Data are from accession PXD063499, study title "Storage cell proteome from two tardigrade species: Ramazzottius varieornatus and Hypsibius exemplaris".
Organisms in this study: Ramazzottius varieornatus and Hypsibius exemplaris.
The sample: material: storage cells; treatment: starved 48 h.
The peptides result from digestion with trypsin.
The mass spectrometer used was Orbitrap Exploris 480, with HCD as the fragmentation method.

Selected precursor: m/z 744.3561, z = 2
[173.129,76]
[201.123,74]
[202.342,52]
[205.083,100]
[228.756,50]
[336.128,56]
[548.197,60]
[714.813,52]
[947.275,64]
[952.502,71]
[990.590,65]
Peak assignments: 205.083 = y2 +AD, 336.128 = y3 +M, 201.123 = b2 +SL, 952.502 = b10, 173.129 = a2
First choice: SLGNIDPALAEAMAD (0.90)
Mods: none
Chemical formula: C62H102N16O24S
Mass error: +0.2 ppm
Backbone bonds with an ion: 4 of 14
Protein: Uncharacterized protein (RvY_02070-1, A0A1D1UQI0)
Protein positions: 138-152
Protein's organism: Ramazzottius varieornatus
Observed mass: 1486.698 Da